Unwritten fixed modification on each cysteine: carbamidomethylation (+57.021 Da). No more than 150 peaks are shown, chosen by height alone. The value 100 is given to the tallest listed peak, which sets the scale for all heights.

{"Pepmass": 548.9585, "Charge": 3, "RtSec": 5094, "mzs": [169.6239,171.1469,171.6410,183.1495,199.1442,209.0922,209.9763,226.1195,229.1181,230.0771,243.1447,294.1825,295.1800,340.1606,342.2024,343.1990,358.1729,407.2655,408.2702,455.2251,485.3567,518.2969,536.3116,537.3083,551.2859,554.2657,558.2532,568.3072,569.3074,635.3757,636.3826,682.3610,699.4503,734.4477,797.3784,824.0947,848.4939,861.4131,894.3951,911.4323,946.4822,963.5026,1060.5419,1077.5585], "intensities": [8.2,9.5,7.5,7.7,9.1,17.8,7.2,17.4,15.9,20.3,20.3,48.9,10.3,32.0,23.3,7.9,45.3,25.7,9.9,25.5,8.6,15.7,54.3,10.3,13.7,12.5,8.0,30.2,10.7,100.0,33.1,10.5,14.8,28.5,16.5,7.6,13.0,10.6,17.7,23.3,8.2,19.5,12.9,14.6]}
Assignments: 294.18 (y2); 407.27 (y3); 536.31 (y4); 635.38 (y5); 734.45 (y6); 848.49 (y7); 963.50 (y8); 1077.56 (y9); 243.14 (b2); 358.17 (b3); 455.23 (b4); 568.31 (b5); 682.36 (b6); 797.38 (b7); 911.43 (b8); 518.30 (y4-H2O); 946.48 (y8-NH3); 1060.54 (y9-NH3); 226.12 (b2-NH3); 340.16 (b3-H2O); 551.29 (b5-NH3); 894.40 (b8-NH3); 199.14 (int VV); 229.12 (int VE); 230.08 (int ND); 342.20 (int VEL); 408.27 (y3 13C); 569.31 (b5 13C); 636.38 (y5 13C)
Candidate: NKDPLNDNVVELFK (confident)
Modifications: none; Precursor mass error: +1.1 ppm; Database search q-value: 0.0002; Order not fixed by the main ion series: N1-K2, F13-K14

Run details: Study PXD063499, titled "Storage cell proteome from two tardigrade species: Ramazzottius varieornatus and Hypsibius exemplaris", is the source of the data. Species in the dataset: Ramazzottius varieornatus and Hypsibius exemplaris. Experimental condition: material: storage cells; treatment: starved 48 h. Enzyme: trypsin. The spectra come from Orbitrap Exploris 480, and fragmentation was by HCD.